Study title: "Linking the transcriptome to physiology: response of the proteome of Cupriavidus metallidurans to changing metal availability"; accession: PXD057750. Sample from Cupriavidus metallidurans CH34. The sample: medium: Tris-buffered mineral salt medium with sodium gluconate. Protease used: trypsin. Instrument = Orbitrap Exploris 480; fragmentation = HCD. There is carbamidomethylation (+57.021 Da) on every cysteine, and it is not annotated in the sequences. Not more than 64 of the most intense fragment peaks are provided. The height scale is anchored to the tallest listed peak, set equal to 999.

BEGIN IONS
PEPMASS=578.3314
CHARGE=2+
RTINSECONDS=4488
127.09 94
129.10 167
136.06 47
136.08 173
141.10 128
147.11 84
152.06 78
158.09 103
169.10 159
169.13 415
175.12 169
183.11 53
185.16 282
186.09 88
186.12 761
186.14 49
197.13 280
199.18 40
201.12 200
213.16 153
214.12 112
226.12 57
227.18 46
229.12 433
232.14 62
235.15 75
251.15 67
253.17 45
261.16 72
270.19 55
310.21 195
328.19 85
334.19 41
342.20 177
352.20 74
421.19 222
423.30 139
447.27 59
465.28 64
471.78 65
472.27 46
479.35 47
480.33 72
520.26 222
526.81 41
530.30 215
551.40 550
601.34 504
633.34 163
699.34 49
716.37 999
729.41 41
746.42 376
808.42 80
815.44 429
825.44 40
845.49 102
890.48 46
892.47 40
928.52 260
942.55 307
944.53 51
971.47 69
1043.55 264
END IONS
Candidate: NVPVLLVCNK (confidence 0.99)
Mods: only the fixed ones
Chemical formula: C51H90N14O14S
Precursor mass error: +0.1 ppm
Share of listed intensity explained: 28%
Backbone bonds with an ion: 8 of 9
From protein: GTPase Era (era, Q1LKN2)
Location: 129-138
Order taken from the database: N1-V2
Annotation:
* 147.11 = y1
* 261.16 = y2
* 421.19 = y3
* 520.26 = y4
* 633.34 = y5
* 746.42 = y6
* 845.49 = y7
* 942.55 = y8
* 471.78 = y8^2
* 214.12 = b2
* 129.10 = y1-18
* 186.12 = a2
* 310.21 = internal-PVL
* 423.30 = internal-PVLL
Likely also present: IDLVDAGQLGR, charge 2, m/z 578.82; its peaks: y1 175.12, b2 229.12, y2 232.14, b3 342.20, y5 530.30, y6 601.34, y7 716.37, y8 815.44, y9 928.52, y10 1043.55